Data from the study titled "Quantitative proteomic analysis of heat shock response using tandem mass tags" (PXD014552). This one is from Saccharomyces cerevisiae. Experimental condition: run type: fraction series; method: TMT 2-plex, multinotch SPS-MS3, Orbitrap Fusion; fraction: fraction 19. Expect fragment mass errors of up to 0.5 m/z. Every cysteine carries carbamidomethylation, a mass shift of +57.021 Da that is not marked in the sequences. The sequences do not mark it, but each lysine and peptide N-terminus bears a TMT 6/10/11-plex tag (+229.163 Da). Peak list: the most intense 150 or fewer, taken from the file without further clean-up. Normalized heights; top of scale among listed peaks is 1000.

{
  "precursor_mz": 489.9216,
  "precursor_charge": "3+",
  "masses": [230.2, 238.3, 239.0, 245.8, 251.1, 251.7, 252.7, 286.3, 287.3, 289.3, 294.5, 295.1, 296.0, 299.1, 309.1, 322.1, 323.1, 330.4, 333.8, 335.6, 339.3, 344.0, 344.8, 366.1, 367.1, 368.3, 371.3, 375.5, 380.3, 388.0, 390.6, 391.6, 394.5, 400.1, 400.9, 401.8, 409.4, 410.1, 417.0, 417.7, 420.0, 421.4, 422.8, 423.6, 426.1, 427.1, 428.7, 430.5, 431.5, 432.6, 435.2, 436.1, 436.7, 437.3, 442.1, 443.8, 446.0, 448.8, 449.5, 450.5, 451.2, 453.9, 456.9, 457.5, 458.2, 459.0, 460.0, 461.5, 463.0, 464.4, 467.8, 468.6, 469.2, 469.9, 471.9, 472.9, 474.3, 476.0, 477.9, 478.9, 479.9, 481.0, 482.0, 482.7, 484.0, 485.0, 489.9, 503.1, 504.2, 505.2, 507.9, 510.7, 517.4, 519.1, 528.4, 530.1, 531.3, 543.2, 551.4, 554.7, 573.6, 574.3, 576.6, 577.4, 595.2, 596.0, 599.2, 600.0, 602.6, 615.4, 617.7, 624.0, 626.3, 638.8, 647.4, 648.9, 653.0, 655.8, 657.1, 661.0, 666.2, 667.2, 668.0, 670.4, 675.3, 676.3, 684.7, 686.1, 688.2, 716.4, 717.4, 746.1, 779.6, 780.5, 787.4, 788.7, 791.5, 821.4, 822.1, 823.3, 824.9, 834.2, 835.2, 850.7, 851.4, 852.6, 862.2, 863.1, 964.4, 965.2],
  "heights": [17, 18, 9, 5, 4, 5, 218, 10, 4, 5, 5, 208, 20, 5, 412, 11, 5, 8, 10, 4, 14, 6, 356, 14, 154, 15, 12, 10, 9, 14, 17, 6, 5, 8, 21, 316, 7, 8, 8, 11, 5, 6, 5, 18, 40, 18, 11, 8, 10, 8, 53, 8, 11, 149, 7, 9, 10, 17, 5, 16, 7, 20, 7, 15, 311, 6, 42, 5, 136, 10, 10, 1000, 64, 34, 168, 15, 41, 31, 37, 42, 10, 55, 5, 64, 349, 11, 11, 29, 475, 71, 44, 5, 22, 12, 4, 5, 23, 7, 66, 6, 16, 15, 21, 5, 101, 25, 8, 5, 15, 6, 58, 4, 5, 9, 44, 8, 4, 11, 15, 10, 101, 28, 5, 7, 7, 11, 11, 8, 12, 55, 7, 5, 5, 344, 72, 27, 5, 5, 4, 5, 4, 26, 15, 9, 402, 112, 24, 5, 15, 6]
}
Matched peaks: 435.2 y3 +LM[Oxidation]R, 595.2 y4 +C, 666.2 y5 +A, 851.4 y7 +AN, 426.1 y7^2+, 482.7 y8^2+ +I, 551.4 y9^2+ +H, 367.1 b1 +H, 504.2 b2 +H, 252.7 b2^2+, 309.1 b3^2+ +I, 344.8 b4^2+ +A, 401.8 b5^2+ +N, 437.3 b6^2+ +A, 517.4 b7^2+ +C, 647.4 b9^2+ +LM[Oxidation], 484.0 p-H2O^3+, 436.1 y3 iso1, 505.2 b2 iso1, 596.0 y4 iso1, 667.2 y5 iso1
Candidates, best first:
1. HHIANACLM[Oxidation]R, 99%
Share of listed intensity explained: 47%
Order not shown by the fragments: L8-M9